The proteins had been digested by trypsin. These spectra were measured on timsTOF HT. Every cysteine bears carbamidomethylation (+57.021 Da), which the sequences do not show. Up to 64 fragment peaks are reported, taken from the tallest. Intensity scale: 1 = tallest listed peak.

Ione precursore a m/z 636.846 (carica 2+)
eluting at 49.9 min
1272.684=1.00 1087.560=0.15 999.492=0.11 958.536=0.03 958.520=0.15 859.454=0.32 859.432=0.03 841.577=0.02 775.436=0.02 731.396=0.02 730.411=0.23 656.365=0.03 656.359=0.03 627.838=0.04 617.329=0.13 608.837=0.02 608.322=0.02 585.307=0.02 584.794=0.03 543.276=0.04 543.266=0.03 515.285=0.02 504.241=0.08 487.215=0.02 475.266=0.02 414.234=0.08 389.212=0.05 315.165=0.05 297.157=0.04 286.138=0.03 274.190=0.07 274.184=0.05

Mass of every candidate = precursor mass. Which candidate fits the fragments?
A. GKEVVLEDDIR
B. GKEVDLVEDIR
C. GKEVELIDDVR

The answer is C, GKEVELIDDVR.

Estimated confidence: very high
Peak assignments: parent+ (1272.684) | y7+ (859.454) | y6+ (730.411) | y8+ (958.520) | y9+ (1087.560) | y5+ (617.329) | b9+ (999.492) | b4+ (414.234) | y4+ (504.241) | y2+ (274.184) | y3+ (389.212) | b3+ (315.165) | parent-H2O++ (627.838) | b5+ (543.276) | b3-H2O+ (297.157) | b6+ (656.359) | y4-NH3+ (487.215) | y10++ (608.322) | a5+ (515.285)